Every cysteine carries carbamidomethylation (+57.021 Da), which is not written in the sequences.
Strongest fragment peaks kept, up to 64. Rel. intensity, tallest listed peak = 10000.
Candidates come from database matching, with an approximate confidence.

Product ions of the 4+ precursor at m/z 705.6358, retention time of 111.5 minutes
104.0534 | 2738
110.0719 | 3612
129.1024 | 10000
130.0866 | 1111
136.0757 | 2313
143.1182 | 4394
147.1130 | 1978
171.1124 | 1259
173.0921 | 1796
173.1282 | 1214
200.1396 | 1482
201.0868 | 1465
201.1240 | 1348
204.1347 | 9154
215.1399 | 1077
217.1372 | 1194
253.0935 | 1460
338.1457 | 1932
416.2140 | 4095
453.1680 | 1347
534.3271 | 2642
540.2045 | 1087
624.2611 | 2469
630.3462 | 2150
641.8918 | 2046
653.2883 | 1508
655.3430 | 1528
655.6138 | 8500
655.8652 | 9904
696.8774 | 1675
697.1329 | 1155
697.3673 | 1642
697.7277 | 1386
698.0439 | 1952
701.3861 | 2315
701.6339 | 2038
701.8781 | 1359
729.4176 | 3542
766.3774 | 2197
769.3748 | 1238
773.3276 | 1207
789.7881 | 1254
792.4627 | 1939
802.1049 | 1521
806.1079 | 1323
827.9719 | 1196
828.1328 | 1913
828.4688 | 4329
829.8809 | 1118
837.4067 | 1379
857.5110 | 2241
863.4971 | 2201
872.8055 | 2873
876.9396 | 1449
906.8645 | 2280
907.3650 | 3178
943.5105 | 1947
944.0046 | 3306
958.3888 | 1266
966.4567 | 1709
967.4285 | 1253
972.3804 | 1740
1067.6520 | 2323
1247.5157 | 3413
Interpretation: AEHDSILAEKAEKDSKPIKVTLPDGK
Match confidence: confident, 99%
Molecular formula: C123H207N33O42
Source protein: Threonine--tRNA ligase 1, cytoplasmic (TARS1, P26639)
Location: 66-91
Order taken from the database: A1-E2, E12-D14, S15-K16, P17-I18, T21-L22, P23-D24
Matched peaks:
104.0534 | 2738 ?
110.0719 | 3612 imm. H
129.1024 | 10000 y1-H2O
130.0866 | 1111 y1-NH3
136.0757 | 2313 ?
143.1182 | 4394 ?
147.1130 | 1978 y1
171.1124 | 1259 ?
173.0921 | 1796 a2
173.1282 | 1214 int. SI-CO
200.1396 | 1482 int. KA
201.0868 | 1465 b2
201.1240 | 1348 int. SI
204.1347 | 9154 y2
215.1399 | 1077 int. TL
217.1372 | 1194 ?
253.0935 | 1460 int. HD
338.1457 | 1932 b3
416.2140 | 4095 y4
453.1680 | 1347 b4
534.3271 | 2642 y10(2+)
540.2045 | 1087 b5
624.2611 | 2469 ?
630.3462 | 2150 y6
641.8918 | 2046 y12(2+)
653.2883 | 1508 b6
655.3430 | 1528 ?
655.6138 | 8500 y24(4+)
655.8652 | 9904 y24(4+) iso1
696.8774 | 1675 ?
697.1329 | 1155 ?
697.3673 | 1642 ?
697.7277 | 1386 ?
698.0439 | 1952 ?
701.3861 | 2315 precursor-NH3(4+)
701.6339 | 2038 precursor-NH3(4+) iso1
701.8781 | 1359 ?
729.4176 | 3542 y7
766.3774 | 2197 b7
769.3748 | 1238 b14(2+)
773.3276 | 1207 ?
789.7881 | 1254 y22(3+)
792.4627 | 1939 ?
802.1049 | 1521 b22(3+)
806.1079 | 1323 ?
827.9719 | 1196 y15(2+)
828.1328 | 1913 y23(3+)
828.4688 | 4329 y23(3+) iso1
829.8809 | 1118 ?
837.4067 | 1379 b8
857.5110 | 2241 y8
863.4971 | 2201 y16(2+)
872.8055 | 2873 b24(3+)
876.9396 | 1449 b16(2+)
906.8645 | 2280 ?
907.3650 | 3178 ?
943.5105 | 1947 ?
944.0046 | 3306 ?
958.3888 | 1266 ?
966.4567 | 1709 b9
967.4285 | 1253 ?
972.3804 | 1740 ?
1067.6520 | 2323 y10
1247.5157 | 3413 ?

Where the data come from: The sample analysed here came from Homo sapiens. The sample: strain: HCC1937; material: cells; extract: HLA class I bound peptides (immunoprecipitation); method: Q Exactive. Acquired with HCD fragmentation.